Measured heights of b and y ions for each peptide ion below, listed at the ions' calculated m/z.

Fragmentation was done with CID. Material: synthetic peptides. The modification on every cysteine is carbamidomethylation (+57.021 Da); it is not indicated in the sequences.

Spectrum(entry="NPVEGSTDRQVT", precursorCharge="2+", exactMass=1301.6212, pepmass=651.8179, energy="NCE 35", peakList=[
    (212.103, 3, "b2"),
    (219.134, 1, "y2"),
    (311.171, 9, "b3"),
    (347.193, 1, "y3"),
    (360.188, 1, "y6^2"),
    (403.704, 1, "y7^2"),
    (432.215, 1, "y8^2"),
    (440.214, 11, "b4"),
    (478.725, 2, "b9^2"),
    (497.235, 2, "b5"),
    (503.294, 4, "y4"),
    (542.755, 58, "b10^2"),
    (546.270, 4, "y10^2"),
    (584.267, 14, "b6"),
    (592.289, 100, "b11^2"),
    (594.796, 13, "y11^2"),
    (618.321, 4, "y5"),
    (685.315, 1, "b7"),
    (719.368, 6, "y6"),
    (800.342, 2, "b8"),
    (806.400, 5, "y7"),
    (863.422, 28, "y8"),
    (956.443, 5, "b9"),
    (992.464, 20, "y9"),
    (1084.502, 13, "b10"),
    (1091.533, 3, "y10"),
    (1183.570, 1, "b11"),
    (1188.585, 1, "y11")
])

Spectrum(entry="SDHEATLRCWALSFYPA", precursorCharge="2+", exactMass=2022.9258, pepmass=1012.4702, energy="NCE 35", peakList=[
    (340.125, 1, "b3"),
    (350.171, 2, "y3"),
    (455.723, 1, "b8^2"),
    (469.168, 1, "b4"),
    (497.239, 1, "y4"),
    (535.738, 1, "b9^2"),
    (540.205, 1, "b5"),
    (584.271, 1, "y5"),
    (628.777, 1, "b10^2"),
    (641.253, 1, "b6"),
    (664.296, 3, "b11^2"),
    (692.348, 1, "y11^2"),
    (697.356, 1, "y6"),
    (720.838, 3, "b12^2"),
    (754.337, 1, "b7"),
    (764.354, 6, "b13^2"),
    (768.393, 1, "y7"),
    (778.390, 1, "y13^2"),
    (837.888, 15, "b14^2"),
    (842.911, 1, "y14^2"),
    (910.438, 8, "b8"),
    (911.441, 7, "y15^2"),
    (919.420, 100, "b15^2"),
    (954.472, 1, "y8"),
    (967.946, 10, "b16^2"),
    (968.954, 4, "y16^2"),
    (1070.468, 1, "b9"),
    (1114.503, 1, "y9"),
    (1256.548, 3, "b10"),
    (1270.604, 1, "y10"),
    (1327.585, 3, "b11"),
    (1383.688, 1, "y11"),
    (1440.669, 8, "b12"),
    (1484.735, 1, "y12"),
    (1527.701, 2, "b13"),
    (1555.773, 1, "y13"),
    (1674.769, 4, "b14"),
    (1684.815, 1, "y14"),
    (1821.874, 1, "y15"),
    (1837.833, 3, "b15")
])

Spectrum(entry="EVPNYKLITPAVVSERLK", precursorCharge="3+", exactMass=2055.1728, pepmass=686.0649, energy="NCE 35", peakList=[
    (208.653, 1, "y3^2"),
    (229.118, 2, "b2"),
    (260.197, 1, "y2"),
    (273.174, 1, "y4^2"),
    (316.690, 1, "y5^2"),
    (326.171, 1, "b3"),
    (366.190, 3, "b6^2"),
    (366.224, 3, "y6^2"),
    (416.298, 11, "y3"),
    (440.214, 1, "b4"),
    (451.277, 1, "y8^2"),
    (479.274, 1, "b8^2"),
    (499.803, 32, "y9^2"),
    (545.341, 5, "y4"),
    (550.327, 11, "y10^2"),
    (603.277, 4, "b5"),
    (606.869, 6, "y11^2"),
    (613.843, 4, "b11^2"),
    (632.373, 24, "y5"),
    (663.377, 19, "b12^2"),
    (663.411, 19, "y12^2"),
    (727.459, 18, "y13^2"),
    (731.372, 23, "b6"),
    (731.441, 23, "y6"),
    (756.427, 2, "b14^2"),
    (808.990, 12, "y14^2"),
    (830.509, 20, "y7"),
    (844.456, 2, "b7"),
    (866.012, 5, "y15^2"),
    (901.547, 6, "y8"),
    (914.538, 100, "y16^2"),
    (955.541, 9, "b17^2"),
    (957.540, 4, "b8"),
    (964.072, 4, "y17^2"),
    (998.599, 12, "y9"),
    (1058.588, 5, "b9"),
    (1099.647, 2, "y10"),
    (1155.641, 1, "b10"),
    (1212.731, 1, "y11"),
    (1226.678, 1, "b11"),
    (1325.746, 1, "b12"),
    (1325.815, 1, "y12"),
    (1424.815, 1, "b13"),
    (1453.910, 1, "y13"),
    (1616.973, 1, "y14")
])

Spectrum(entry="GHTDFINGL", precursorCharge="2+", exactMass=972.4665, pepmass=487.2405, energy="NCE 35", peakList=[
    (189.123, 29, "y2"),
    (195.088, 1, "b2"),
    (296.135, 1, "b3"),
    (303.166, 40, "y3"),
    (336.161, 2, "b6^2"),
    (393.182, 3, "b7^2"),
    (411.162, 4, "b4"),
    (416.250, 7, "y4"),
    (421.693, 25, "b8^2"),
    (458.730, 5, "y8^2"),
    (558.231, 26, "b5"),
    (563.319, 3, "y5"),
    (671.315, 100, "b6"),
    (678.346, 1, "y6"),
    (779.393, 1, "y7"),
    (785.358, 58, "b7"),
    (842.379, 24, "b8")
])

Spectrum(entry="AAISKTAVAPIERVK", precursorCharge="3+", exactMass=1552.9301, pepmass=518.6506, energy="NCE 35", peakList=[
    (147.113, 1, "y1"),
    (201.645, 1, "y3^2"),
    (236.150, 1, "b5^2"),
    (246.181, 1, "y2"),
    (256.166, 3, "b3"),
    (266.166, 1, "y4^2"),
    (322.708, 3, "y5^2"),
    (343.198, 5, "b4"),
    (371.235, 100, "y6^2"),
    (371.727, 40, "b8^2"),
    (402.282, 6, "y3"),
    (406.753, 28, "y7^2"),
    (407.245, 13, "b9^2"),
    (455.771, 3, "b10^2"),
    (456.287, 5, "y8^2"),
    (471.293, 63, "b5"),
    (491.806, 5, "y9^2"),
    (512.313, 1, "b11^2"),
    (531.325, 21, "y4"),
    (542.330, 14, "y10^2"),
    (572.340, 4, "b6"),
    (576.835, 1, "b12^2"),
    (606.377, 10, "y11^2"),
    (643.377, 11, "b7"),
    (644.409, 21, "y5"),
    (649.893, 43, "y12^2"),
    (654.885, 4, "b13^2"),
    (704.420, 6, "b14^2"),
    (706.435, 40, "y13^2"),
    (741.462, 72, "y6"),
    (742.446, 58, "b8"),
    (812.499, 9, "y7"),
    (813.483, 42, "b9"),
    (910.536, 1, "b10"),
    (911.567, 1, "y8"),
    (982.604, 1, "y9"),
    (1023.620, 1, "b11"),
    (1083.652, 1, "y10"),
    (1152.662, 1, "b12")
])

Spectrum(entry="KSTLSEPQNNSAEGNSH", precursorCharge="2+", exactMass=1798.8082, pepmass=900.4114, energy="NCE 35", peakList=[
    (317.182, 1, "b3"),
    (357.152, 1, "y3"),
    (408.168, 1, "y8^2"),
    (414.173, 10, "y4"),
    (430.266, 3, "b4"),
    (436.230, 1, "b8^2"),
    (465.189, 1, "y9^2"),
    (493.251, 1, "b9^2"),
    (517.298, 2, "b5"),
    (529.218, 1, "y10^2"),
    (543.216, 5, "y5"),
    (577.745, 3, "y11^2"),
    (614.253, 6, "y6"),
    (629.307, 2, "b12^2"),
    (642.266, 1, "y12^2"),
    (646.341, 31, "b6"),
    (685.782, 1, "y13^2"),
    (693.828, 1, "b13^2"),
    (701.285, 10, "y7"),
    (722.339, 1, "b14^2"),
    (742.324, 1, "y14^2"),
    (743.393, 1, "b7"),
    (779.361, 1, "b15^2"),
    (792.848, 2, "y15^2"),
    (815.328, 9, "y8"),
    (822.877, 3, "b16^2"),
    (836.364, 4, "y16^2"),
    (871.452, 6, "b8"),
    (929.371, 8, "y9"),
    (985.495, 5, "b9"),
    (1057.429, 1, "y10"),
    (1099.538, 5, "b10"),
    (1154.482, 100, "y11"),
    (1186.570, 4, "b11"),
    (1257.607, 8, "b12"),
    (1283.525, 7, "y12"),
    (1370.557, 16, "y13"),
    (1386.650, 14, "b13"),
    (1443.671, 2, "b14"),
    (1483.641, 3, "y14"),
    (1557.714, 7, "b15"),
    (1584.688, 2, "y15"),
    (1644.746, 11, "b16"),
    (1671.720, 2, "y16")
])

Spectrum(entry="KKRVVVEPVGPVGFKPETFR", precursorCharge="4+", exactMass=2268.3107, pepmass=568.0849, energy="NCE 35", peakList=[
    (171.460, 1, "b4^3"),
    (175.119, 1, "y1"),
    (204.483, 1, "b5^3"),
    (207.153, 1, "b3^2"),
    (212.121, 1, "y3^2"),
    (237.506, 1, "b6^3"),
    (256.687, 1, "b4^2"),
    (257.197, 1, "b2"),
    (259.813, 1, "y6^3"),
    (280.520, 1, "b7^3"),
    (306.221, 2, "b5^2"),
    (308.836, 1, "y7^3"),
    (322.187, 1, "y2"),
    (325.169, 6, "y5^2"),
    (327.843, 1, "y8^3"),
    (355.755, 5, "b6^2"),
    (360.866, 1, "y9^3"),
    (364.901, 1, "b10^3"),
    (389.216, 3, "y6^2"),
    (393.217, 7, "y10^3"),
    (397.252, 8, "b11^3"),
    (412.224, 8, "y11^3"),
    (420.277, 37, "b7^2"),
    (423.235, 4, "y3"),
    (430.275, 1, "b12^3"),
    (449.282, 1, "b13^3"),
    (462.751, 1, "y7^2"),
    (468.803, 8, "b8^2"),
    (477.598, 50, "y13^3"),
    (491.261, 13, "y8^2"),
    (498.305, 1, "b14^3"),
    (512.367, 1, "b4"),
    (518.337, 9, "b9^2"),
    (520.612, 1, "y14^3"),
    (540.795, 5, "y9^2"),
    (541.003, 5, "b15^3"),
    (546.848, 10, "b10^2"),
    (552.278, 4, "y4"),
    (573.354, 1, "b16^3"),
    (586.658, 2, "y16^3"),
    (589.322, 17, "y10^2"),
    (595.374, 3, "b11^2"),
    (611.435, 4, "b5"),
    (616.368, 2, "b17^3"),
    (617.833, 64, "y11^2"),
    (644.909, 8, "b12^2"),
    (649.330, 43, "y5"),
    (650.051, 17, "b18^3"),
    (667.367, 16, "y12^2"),
    (673.419, 12, "b13^2"),
    (699.074, 2, "b19^3"),
    (710.504, 5, "b6"),
    (715.893, 100, "y13^2"),
    (746.954, 35, "b14^2"),
    (777.425, 3, "y6"),
    (780.414, 7, "y14^2"),
    (811.001, 5, "b15^2"),
    (829.949, 1, "y15^2"),
    (839.546, 15, "b7"),
    (859.527, 1, "b16^2"),
    (879.483, 1, "y16^2"),
    (924.049, 1, "b17^2"),
    (924.494, 1, "y7"),
    (929.017, 1, "y17^2"),
    (936.599, 1, "b8"),
    (974.573, 1, "b18^2"),
    (981.515, 3, "y8"),
    (1035.667, 2, "b9"),
    (1080.584, 1, "y9"),
    (1092.689, 1, "b10"),
    (1177.636, 1, "y10"),
    (1234.658, 1, "y11"),
    (1288.810, 1, "b12"),
    (1333.726, 1, "y12"),
    (1345.831, 1, "b13"),
    (1430.779, 1, "y13"),
    (1492.900, 1, "b14")
])

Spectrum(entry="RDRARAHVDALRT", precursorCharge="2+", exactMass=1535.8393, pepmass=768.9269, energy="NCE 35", peakList=[
    (272.135, 6, "b2"),
    (428.236, 1, "b3"),
    (432.239, 1, "b7^2"),
    (460.288, 35, "y4"),
    (481.773, 1, "b8^2"),
    (539.287, 1, "b9^2"),
    (575.315, 2, "y5"),
    (633.363, 6, "y11^2"),
    (674.383, 1, "y6"),
    (709.398, 100, "b12^2"),
    (726.412, 1, "b6"),
    (811.442, 2, "y7"),
    (882.479, 4, "y8"),
    (962.539, 1, "b8"),
    (1038.580, 2, "y9"),
    (1077.566, 14, "b9"),
    (1109.617, 1, "y10"),
    (1265.719, 16, "y11"),
    (1380.745, 1, "y12")
])

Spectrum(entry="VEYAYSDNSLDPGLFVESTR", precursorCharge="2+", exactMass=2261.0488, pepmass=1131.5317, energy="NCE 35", peakList=[
    (363.199, 2, "y3"),
    (392.182, 2, "b3"),
    (463.219, 2, "b4"),
    (492.241, 6, "y4"),
    (591.310, 7, "y5"),
    (617.327, 1, "y11^2"),
    (626.282, 3, "b5"),
    (713.314, 1, "b6"),
    (738.378, 20, "y6"),
    (775.378, 5, "y14^2"),
    (828.341, 4, "b7"),
    (851.462, 3, "y7"),
    (900.426, 4, "y16^2"),
    (908.484, 4, "y8"),
    (935.945, 3, "y17^2"),
    (942.384, 4, "b8"),
    (1005.536, 100, "y9"),
    (1017.476, 8, "y18^2"),
    (1029.416, 8, "b9"),
    (1081.997, 5, "y19^2"),
    (1120.563, 15, "y10"),
    (1142.500, 4, "b10"),
    (1233.647, 6, "y11"),
    (1257.527, 45, "b11"),
    (1320.679, 6, "y12"),
    (1354.580, 1, "b12"),
    (1411.601, 1, "b13"),
    (1434.722, 5, "y13"),
    (1524.685, 7, "b14"),
    (1549.749, 4, "y14"),
    (1636.781, 6, "y15"),
    (1671.754, 4, "b15"),
    (1770.822, 3, "b16"),
    (1799.845, 2, "y16"),
    (1870.882, 1, "y17"),
    (1899.865, 2, "b17"),
    (1986.897, 1, "b18")
])

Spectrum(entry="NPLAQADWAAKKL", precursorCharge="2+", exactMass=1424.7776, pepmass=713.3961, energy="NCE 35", peakList=[
    (212.103, 6, "b2"),
    (260.197, 28, "y2"),
    (325.187, 36, "b3"),
    (388.292, 19, "y3"),
    (396.224, 42, "b4"),
    (416.240, 1, "y7^2"),
    (459.329, 18, "y4"),
    (524.283, 32, "b5"),
    (530.366, 15, "y5"),
    (551.306, 10, "y10^2"),
    (595.320, 21, "b6"),
    (607.848, 54, "y11^2"),
    (647.849, 69, "b12^2"),
    (656.375, 100, "y12^2"),
    (716.445, 6, "y6"),
    (831.472, 24, "y7"),
    (896.426, 13, "b8"),
    (902.509, 39, "y8"),
    (967.463, 32, "b9"),
    (1030.568, 48, "y9"),
    (1038.500, 40, "b10"),
    (1101.605, 71, "y10"),
    (1166.595, 34, "b11"),
    (1214.689, 10, "y11"),
    (1294.690, 1, "b12")
])

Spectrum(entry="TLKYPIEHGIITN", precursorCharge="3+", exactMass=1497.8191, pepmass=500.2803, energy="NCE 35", peakList=[
    (215.139, 1, "b2"),
    (234.108, 9, "y2"),
    (302.179, 1, "b5^2"),
    (343.234, 1, "b3"),
    (347.193, 5, "y3"),
    (358.721, 1, "b6^2"),
    (448.745, 1, "y8^2"),
    (460.277, 1, "y4"),
    (491.771, 3, "b8^2"),
    (506.297, 1, "b4"),
    (517.298, 1, "y5"),
    (520.282, 1, "b9^2"),
    (576.824, 14, "b10^2"),
    (603.350, 1, "b5"),
    (633.366, 76, "b11^2"),
    (642.851, 2, "y11^2"),
    (654.357, 1, "y6"),
    (683.890, 100, "b12^2"),
    (699.393, 1, "y12^2"),
    (716.434, 1, "b6"),
    (783.400, 1, "y7"),
    (845.477, 1, "b7"),
    (896.484, 1, "y8"),
    (1152.641, 1, "b10")
])

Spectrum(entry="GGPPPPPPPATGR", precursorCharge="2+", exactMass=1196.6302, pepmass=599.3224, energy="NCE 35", peakList=[
    (175.119, 1, "y1"),
    (212.103, 1, "b3"),
    (232.140, 1, "y2"),
    (309.156, 3, "b4"),
    (333.188, 1, "y3"),
    (348.195, 1, "y7^2"),
    (396.722, 1, "y8^2"),
    (404.225, 1, "y4"),
    (406.208, 2, "b5"),
    (445.248, 6, "y9^2"),
    (493.775, 15, "y10^2"),
    (501.278, 1, "y5"),
    (503.261, 3, "b6"),
    (542.301, 100, "y11^2"),
    (570.812, 2, "y12^2"),
    (695.383, 1, "y7"),
    (697.367, 1, "b8"),
    (792.436, 3, "y8"),
    (794.420, 1, "b9"),
    (865.457, 1, "b10"),
    (889.489, 10, "y9"),
    (966.504, 1, "b11"),
    (986.542, 6, "y10"),
    (1023.526, 1, "b12"),
    (1083.595, 1, "y11")
])

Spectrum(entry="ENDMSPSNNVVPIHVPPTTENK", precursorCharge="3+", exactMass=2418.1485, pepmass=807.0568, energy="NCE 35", peakList=[
    (244.093, 1, "b2"),
    (261.156, 1, "y2"),
    (345.177, 1, "y6^2"),
    (359.120, 2, "b3"),
    (390.198, 1, "y3"),
    (393.703, 1, "y7^2"),
    (443.237, 1, "y8^2"),
    (490.160, 1, "b4"),
    (491.246, 1, "y4"),
    (511.767, 3, "y9^2"),
    (568.309, 1, "y10^2"),
    (577.192, 3, "b5"),
    (592.294, 1, "y5"),
    (616.835, 37, "y11^2"),
    (666.370, 11, "y12^2"),
    (674.245, 1, "b6"),
    (689.346, 1, "y6"),
    (715.904, 1, "y13^2"),
    (761.277, 1, "b7"),
    (767.851, 1, "b14^2"),
    (772.925, 4, "y14^2"),
    (786.399, 10, "y7"),
    (817.386, 1, "b15^2"),
    (829.947, 2, "y15^2"),
    (865.912, 1, "b16^2"),
    (873.463, 3, "y16^2"),
    (875.320, 1, "b8"),
    (885.468, 2, "y8"),
    (914.438, 1, "b17^2"),
    (921.989, 100, "y17^2"),
    (965.505, 40, "y18^2"),
    (989.363, 1, "b9"),
    (1015.486, 1, "b19^2"),
    (1022.527, 2, "y9"),
    (1080.007, 1, "b20^2"),
    (1135.611, 1, "y10"),
    (1145.560, 1, "y21^2"),
    (1187.500, 3, "b11"),
    (1232.663, 2, "y11"),
    (1284.552, 1, "b12"),
    (1331.732, 1, "y12"),
    (1397.637, 1, "b13"),
    (1430.800, 1, "y13"),
    (1544.843, 1, "y14"),
    (1633.764, 1, "b15"),
    (1745.918, 1, "y16")
])